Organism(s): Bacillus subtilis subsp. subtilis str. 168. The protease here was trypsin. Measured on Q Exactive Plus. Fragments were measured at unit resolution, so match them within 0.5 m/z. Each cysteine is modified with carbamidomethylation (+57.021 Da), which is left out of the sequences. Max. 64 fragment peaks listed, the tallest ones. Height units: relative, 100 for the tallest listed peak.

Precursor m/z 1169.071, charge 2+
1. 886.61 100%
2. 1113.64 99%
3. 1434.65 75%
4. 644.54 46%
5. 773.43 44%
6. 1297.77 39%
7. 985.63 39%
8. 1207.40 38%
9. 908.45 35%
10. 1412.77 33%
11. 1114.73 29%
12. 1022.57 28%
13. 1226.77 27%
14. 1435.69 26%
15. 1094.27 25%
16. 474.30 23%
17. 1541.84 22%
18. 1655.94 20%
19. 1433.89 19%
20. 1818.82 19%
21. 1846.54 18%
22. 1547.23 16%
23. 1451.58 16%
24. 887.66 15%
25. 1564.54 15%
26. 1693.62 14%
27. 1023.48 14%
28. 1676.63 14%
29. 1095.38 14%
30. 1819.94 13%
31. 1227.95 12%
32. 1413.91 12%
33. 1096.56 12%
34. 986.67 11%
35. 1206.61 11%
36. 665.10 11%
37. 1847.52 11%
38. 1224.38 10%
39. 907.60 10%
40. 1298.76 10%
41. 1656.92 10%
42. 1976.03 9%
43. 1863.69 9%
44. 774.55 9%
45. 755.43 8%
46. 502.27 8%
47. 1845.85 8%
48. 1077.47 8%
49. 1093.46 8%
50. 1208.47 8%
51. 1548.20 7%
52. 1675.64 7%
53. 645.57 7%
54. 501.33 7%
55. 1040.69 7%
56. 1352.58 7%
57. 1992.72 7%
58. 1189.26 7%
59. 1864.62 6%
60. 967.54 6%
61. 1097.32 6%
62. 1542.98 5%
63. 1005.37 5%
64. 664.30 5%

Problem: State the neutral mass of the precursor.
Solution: Applying (m/z − 1.00728) × 2 yields 2336.127 Da.

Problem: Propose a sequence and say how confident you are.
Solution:
- QQFDYNEDAIQVLEGLEAVR (0.99)

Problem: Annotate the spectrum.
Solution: 474.30 is y(4) | 644.54 is y(6) | 773.43 is y(7) | 886.61 is y(8) | 985.63 is y(9) | 1113.64 is y(10) | 1226.77 is y(11) | 1297.77 is y(12) | 1412.77 is y(13) | 1541.84 is y(14) | 1655.94 is y(15) | 1818.82 is y(16) | 1352.58 is b(11) | 1451.58 is b(12) | 755.43 is y(7)-H2O | 501.33 is b(4)-H2O | 502.27 is b(4)-NH3 | 664.30 is b(5)-H2O | 908.45 is b(7)-NH3 | 1093.46 is b(9)-H2O | 1206.61 is b(10)-H2O | 1434.65 is b(12)-NH3 | 1675.64 is b(14)-H2O | 1845.85 is b(16)-H2O | 645.57 is y(6) isotope | 774.55 is y(7) isotope | 887.66 is y(8) isotope | 986.67 is y(9) isotope | 1114.73 is y(10) isotope | 1227.95 is y(11) isotope | 1298.76 is y(12) isotope | 1413.91 is y(13) isotope | 1435.69 is b(12)-NH3 isotope | 1542.98 is y(14) isotope | 1656.92 is y(15) isotope | 1819.94 is y(16) isotope